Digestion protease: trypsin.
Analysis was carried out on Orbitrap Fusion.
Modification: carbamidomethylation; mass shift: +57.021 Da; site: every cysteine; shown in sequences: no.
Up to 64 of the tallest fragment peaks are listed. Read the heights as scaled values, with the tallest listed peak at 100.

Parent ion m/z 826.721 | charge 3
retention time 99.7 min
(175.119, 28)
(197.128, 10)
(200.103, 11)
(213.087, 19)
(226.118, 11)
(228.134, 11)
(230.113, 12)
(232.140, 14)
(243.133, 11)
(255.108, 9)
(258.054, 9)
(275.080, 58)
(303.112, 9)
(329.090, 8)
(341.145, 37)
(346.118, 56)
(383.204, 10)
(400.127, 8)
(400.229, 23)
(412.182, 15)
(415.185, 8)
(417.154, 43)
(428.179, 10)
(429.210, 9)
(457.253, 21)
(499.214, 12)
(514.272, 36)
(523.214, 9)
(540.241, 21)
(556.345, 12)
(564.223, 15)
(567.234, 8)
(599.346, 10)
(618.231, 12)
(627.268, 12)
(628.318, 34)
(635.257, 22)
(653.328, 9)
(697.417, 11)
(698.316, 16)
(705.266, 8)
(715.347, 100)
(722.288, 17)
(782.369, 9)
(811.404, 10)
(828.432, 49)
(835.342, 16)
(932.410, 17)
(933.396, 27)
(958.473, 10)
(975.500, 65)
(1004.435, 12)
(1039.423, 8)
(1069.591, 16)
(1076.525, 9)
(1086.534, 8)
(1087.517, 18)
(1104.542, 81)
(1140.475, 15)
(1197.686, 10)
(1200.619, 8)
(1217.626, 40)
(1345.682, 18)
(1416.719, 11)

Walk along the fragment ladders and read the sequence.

A neutral mass of 2477.141 Da follows from the precursor at m/z 826.721 with charge 3+.

y ladder as read from the C-terminus, with water plus a proton (19.018) as the base:
y1 175.119: +156.101 = R
y3 400.229: +225.110 = a gap consistent with P + Q
y4 457.253: +57.024 = G
y5 514.272: +57.019 = G
y6 628.318: +114.046 = N
y7 715.347: +87.029 = S
y8 828.432: +113.085 = L/I
y9 975.500: +147.068 = F
y10 1104.542: +129.042 = E
y11 1217.626: +113.084 = L/I
y12 1345.682: +128.056 = Q
y13 1416.719: +71.037 = A
MH+ exceeds the last y ion by 1061.43, corresponding to a gap, left open

b ladder, read from the N-terminal end, beginning with a proton (1.007):
b2 275.080: +274.073 = a gap consistent with C(+57.02) + N
b3 346.118: +71.038 = A
b4 417.154: +71.036 = A
b5 564.223: +147.069 = F
b6 635.257: +71.034 = A
b7 722.288: +87.031 = S

Given the precursor mass, the b ion at 722.288 and the y ion at 1416.719 break bonds that are 340.15 apart: a gap, left open

Result: [gap 274.073]AAFAS[gap 340.15]AQLEFLSNGG[gap 225.110]R, incomplete where a mass is shown. I and L are not distinguished.

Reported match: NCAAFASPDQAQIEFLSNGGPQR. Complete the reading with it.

274.073 Da is NC[Carbamidomethyl], whose residues add up to 274.074.
340.15 Da is PDQ, whose residues add up to 340.138.
225.110 Da is PQ, whose residues add up to 225.111.
Whole peptide: calculated 2477.139 Da, measured 2477.141.

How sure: 99%
What each peak is: 175.119: y1, 400.229: y3, 457.253: y4, 514.272: y5, 628.318: y6, 715.347: y7, 828.432: y8, 975.500: y9, 1104.542: y10, 1217.626: y11, 1345.682: y12, 1416.719: y13, 275.080: b2, 346.118: b3, 417.154: b4, 564.223: b5, 635.257: b6, 722.288: b7, 383.204: y3-NH3, 698.316: y7-NH3, 811.404: y8-NH3, 958.473: y9-NH3, 1086.534: y10-H2O, 1087.517: y10-NH3, 258.054: b2-NH3, 329.090: b3-NH3, 400.127: b4-NH3, 618.231: b6-NH3, 705.266: b7-NH3, 200.103: internal-QA, 213.087: internal-PD, 226.118: internal-PQ, 243.133: internal-IE, 303.112: internal-CAA, 341.145: internal-PDQ, 412.182: internal-PDQA, 428.179: internal-SPDQ, 540.241: internal-PDQAQ, 653.328: internal-PDQAQI